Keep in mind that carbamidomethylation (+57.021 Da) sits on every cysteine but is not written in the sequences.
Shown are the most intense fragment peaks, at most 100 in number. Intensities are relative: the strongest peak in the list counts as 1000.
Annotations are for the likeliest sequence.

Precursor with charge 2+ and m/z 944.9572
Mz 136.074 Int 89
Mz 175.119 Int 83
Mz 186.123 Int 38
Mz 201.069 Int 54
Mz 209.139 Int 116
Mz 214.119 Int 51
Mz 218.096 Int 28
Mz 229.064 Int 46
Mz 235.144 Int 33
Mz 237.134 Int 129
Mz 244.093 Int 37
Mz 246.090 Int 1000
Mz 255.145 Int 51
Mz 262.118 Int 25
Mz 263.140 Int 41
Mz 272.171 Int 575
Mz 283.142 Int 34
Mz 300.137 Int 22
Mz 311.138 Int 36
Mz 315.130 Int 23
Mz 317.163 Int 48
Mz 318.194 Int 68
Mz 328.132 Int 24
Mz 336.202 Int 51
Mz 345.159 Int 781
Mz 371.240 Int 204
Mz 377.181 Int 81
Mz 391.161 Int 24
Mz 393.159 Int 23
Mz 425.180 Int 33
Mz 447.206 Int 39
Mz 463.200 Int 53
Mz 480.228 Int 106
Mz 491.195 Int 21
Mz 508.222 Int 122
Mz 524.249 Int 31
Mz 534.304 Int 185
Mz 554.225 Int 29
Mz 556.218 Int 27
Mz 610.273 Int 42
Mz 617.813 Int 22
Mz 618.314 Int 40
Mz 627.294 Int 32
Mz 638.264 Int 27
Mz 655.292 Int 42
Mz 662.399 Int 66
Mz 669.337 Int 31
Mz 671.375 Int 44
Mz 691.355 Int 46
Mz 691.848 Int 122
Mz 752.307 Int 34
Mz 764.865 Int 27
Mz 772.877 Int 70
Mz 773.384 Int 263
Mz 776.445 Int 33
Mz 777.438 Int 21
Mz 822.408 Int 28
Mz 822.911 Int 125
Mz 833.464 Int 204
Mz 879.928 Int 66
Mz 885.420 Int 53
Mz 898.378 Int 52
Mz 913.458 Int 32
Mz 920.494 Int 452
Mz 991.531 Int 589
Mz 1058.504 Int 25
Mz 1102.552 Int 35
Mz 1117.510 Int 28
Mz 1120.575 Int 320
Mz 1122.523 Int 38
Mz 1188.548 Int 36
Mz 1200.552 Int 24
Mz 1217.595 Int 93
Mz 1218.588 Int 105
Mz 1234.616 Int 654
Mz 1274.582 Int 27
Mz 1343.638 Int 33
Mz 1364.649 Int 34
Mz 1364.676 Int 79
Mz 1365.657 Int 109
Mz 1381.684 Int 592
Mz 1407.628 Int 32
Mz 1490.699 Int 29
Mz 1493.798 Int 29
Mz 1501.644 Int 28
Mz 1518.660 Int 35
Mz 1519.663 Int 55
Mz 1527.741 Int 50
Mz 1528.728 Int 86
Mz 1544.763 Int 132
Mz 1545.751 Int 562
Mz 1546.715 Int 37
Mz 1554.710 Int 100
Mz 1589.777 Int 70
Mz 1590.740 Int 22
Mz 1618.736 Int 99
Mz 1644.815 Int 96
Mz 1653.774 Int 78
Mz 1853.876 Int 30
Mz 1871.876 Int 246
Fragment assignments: 136.07 -> immonium Y | 175.12 -> y1+ | 186.12 -> internal-NV-CO | 214.12 -> internal-NV | 218.10 -> a2+ | 229.06 -> b2-NH3+ | 235.14 -> internal-VY-CO | 244.09 -> internal-NE | 246.09 -> b2+ | 255.15 -> y2-NH3+ | 262.12 -> internal-FN | 263.14 -> internal-VY | 272.17 -> y2+ | 283.14 -> internal-YF-CO | 311.14 -> internal-YF | 315.13 -> internal-NEA | 317.16 -> a3+ | 328.13 -> b3-NH3+ | 345.16 -> b3+ | 371.24 -> y3+ | 377.18 -> internal-NVY | 391.16 -> internal-FNE | 425.18 -> internal-YFN | 480.23 -> a4+ | 491.20 -> b4-NH3+ | 508.22 -> b4+ | 524.25 -> internal-NVYF | 534.30 -> y4+ | 554.23 -> internal-YFNE | 617.81 -> y11++ | 627.29 -> a5+ | 638.26 -> b5-NH3+ | 655.29 -> b5+ | 662.40 -> y5+ | 752.31 -> b6-NH3+ | 772.88 -> y13++ | 776.45 -> y6+ | 822.41 -> y14++ | 833.46 -> y7+ | 898.38 -> b7+ | 920.49 -> y8+ | 991.53 -> y9+ | 1120.58 -> y10+ | 1217.60 -> y11-NH3+ | 1218.59 -> y11-NH3+ 13C | 1234.62 -> y11+ | 1364.65 -> y12-NH3+ | 1381.68 -> y12+ | 1501.64 -> b13-NH3+ | 1518.66 -> b13+ | 1519.66 -> b13+ 13C | 1544.76 -> y13+
Assignment: MNVYFNEASGNKYVPR
Posterior probability: 0.99
Molecular formula: C84H125N23O25S | Calculated mass: 1887.8938 Da | Precursor error: +3.2 ppm | Bond coverage: 14 of 15 | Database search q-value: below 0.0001 | Precursor neutral mass: 1887.900 Da | Residues the ladder does not order: M1-N2
Probably co-isolated: HVVFGEVADDQSM[+15.9949]NVVK/2 at m/z 945.45, with 237.13 -> b2+ | 336.20 -> b3+ | 669.34 -> b6+ | 1554.71 -> y14+ | 1653.77 -> y15+

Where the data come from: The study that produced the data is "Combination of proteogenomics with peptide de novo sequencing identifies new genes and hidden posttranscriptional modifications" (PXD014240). Material from Sordaria macrospora was analysed. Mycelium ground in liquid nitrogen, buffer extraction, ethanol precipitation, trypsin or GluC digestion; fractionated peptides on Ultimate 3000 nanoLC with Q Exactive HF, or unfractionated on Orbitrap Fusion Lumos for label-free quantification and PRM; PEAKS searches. Protein cleavage by trypsin.